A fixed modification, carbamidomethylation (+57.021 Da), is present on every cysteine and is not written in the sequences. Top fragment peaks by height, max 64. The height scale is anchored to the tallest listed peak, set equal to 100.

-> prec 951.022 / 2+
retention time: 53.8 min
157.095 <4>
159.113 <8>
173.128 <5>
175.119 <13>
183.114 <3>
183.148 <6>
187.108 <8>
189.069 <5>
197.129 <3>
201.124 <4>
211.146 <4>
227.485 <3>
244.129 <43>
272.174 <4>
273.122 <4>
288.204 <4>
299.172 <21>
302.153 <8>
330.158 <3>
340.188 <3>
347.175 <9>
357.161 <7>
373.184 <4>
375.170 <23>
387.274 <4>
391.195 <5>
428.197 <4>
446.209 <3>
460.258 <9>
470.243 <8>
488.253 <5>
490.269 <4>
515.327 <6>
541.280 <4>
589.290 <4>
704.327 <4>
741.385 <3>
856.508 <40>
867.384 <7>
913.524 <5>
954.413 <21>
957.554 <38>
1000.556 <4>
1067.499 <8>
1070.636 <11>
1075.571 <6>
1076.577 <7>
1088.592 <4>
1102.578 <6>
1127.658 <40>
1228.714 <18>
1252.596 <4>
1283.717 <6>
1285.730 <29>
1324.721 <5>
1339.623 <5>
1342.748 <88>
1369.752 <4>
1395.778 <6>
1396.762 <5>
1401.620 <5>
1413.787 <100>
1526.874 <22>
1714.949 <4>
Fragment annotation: {"159.113": "a2", "175.119": "y1", "187.108": "b2", "189.069": "GM internal", "244.129": "b3", "288.204": "y2", "299.172": "IAGG internal", "302.153": "GMI internal", "347.175": "a4", "357.161": "b4-H2O", "375.170": "b4", "387.274": "y3", "460.258": "a5", "470.243": "b5-H2O", "488.253": "b5", "515.327": "y4", "541.280": "b6-H2O", "856.508": "y7", "957.554": "y8", "1070.636": "y9", "1127.658": "y10", "1228.714": "y11", "1285.730": "y12", "1342.748": "y13", "1395.778": "y14-H2O", "1396.762": "y14-NH3", "1413.787": "y14", "1526.874": "y15", "1714.949": "y17"}
Proposed sequence: SVGMIAGGTGITPMLQVIR
Confidence in the match: confident
Modified residues: none; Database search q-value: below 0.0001; Protein match: NADH-cytochrome b5 reductase 3 (CYB5R3, P07514); Measured neutral mass: 1900.029 Da; Stretches of unproven order: S1-V2, P13-L15

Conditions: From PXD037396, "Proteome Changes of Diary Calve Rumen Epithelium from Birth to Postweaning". The sample comes from Bos taurus. Sample details: strain: Holstein; material: rumen epithelium. enzyme=trypsin. The measurements used Q Exactive HF as the mass spectrometer and HCD for fragmentation.